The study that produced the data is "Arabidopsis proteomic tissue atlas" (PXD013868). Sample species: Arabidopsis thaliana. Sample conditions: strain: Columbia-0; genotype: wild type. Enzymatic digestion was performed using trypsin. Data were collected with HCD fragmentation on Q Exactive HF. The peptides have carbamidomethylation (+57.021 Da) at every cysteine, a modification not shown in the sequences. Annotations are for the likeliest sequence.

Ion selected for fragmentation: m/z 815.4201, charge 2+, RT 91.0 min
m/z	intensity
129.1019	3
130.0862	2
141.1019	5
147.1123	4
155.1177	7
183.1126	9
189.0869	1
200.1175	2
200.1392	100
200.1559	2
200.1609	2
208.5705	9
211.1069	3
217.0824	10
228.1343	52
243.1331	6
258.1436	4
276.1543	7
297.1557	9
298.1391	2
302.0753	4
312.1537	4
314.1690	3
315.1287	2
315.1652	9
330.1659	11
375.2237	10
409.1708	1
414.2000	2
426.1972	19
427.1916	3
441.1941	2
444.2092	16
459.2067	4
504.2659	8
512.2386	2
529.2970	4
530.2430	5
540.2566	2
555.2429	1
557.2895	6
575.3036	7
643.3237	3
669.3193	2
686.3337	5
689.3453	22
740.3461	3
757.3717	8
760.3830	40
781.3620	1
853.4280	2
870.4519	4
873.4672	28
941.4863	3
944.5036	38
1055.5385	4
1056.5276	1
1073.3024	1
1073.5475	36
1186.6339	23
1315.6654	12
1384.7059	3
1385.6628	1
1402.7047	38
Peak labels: 147.11 y1, 276.15 y2, 375.22 y3, 504.27 y4, 575.30 y5, 689.35 y6, 760.38 y7, 873.47 y8, 944.50 y9, 1073.55 y10, 1186.63 y11, 1315.67 y12, 1402.70 y13, 228.13 b2, 315.17 b3, 444.21 b4, 557.29 b5, 686.33 b6, 757.37 b7, 870.45 b8, 941.49 b9, 1055.54 b10, 129.10 y1-H2O, 130.09 y1-NH3, 258.14 y2-H2O, 1056.53 y10-NH3, 1384.71 y13-H2O, 211.11 b2-NH3, 297.16 b3-H2O, 298.14 b3-NH3, 426.20 b4-H2O, 740.35 b7-NH3, 853.43 b8-NH3, 200.14 a2, 529.30 a5, 189.09 int SE-CO, 217.08 int SE, 243.13 int EL, 312.15 int ISE-H2O, 314.17 int LEA, 315.13 int NAE, 330.17 int ISE, 414.20 int NAEV, 459.21 int SELE
Peptide candidates:
* NISELEALANAEVEK | 0.99
Elemental formula: C69H116N18O27
Calculated mass: 1628.8257 Da
Bonds covered: 13 of 14
Stretches of unproven order: N1-I2